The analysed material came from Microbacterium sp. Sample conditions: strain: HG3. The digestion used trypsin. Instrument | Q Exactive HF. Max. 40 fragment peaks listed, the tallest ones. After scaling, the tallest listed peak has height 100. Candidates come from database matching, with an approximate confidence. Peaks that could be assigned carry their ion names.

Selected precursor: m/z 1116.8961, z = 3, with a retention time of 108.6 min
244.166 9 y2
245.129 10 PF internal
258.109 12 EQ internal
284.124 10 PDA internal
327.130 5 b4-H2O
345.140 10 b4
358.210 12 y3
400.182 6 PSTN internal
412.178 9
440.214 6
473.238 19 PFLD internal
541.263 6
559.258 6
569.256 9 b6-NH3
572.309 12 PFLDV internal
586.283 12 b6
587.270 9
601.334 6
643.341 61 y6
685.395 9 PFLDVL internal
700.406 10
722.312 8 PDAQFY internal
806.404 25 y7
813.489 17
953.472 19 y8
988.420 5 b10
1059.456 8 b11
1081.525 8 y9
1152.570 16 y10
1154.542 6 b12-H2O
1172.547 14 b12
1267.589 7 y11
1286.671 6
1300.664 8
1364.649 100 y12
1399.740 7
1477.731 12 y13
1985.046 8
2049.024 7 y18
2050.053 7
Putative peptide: SGAEQLSGEEALKPFLDVLPDAQFYPSTNPK (high, 99%)
Modified residues: none; Formula: C151H230N36O50; Share of listed intensity explained: 80%; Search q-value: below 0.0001; Neutral mass: 3347.666 Da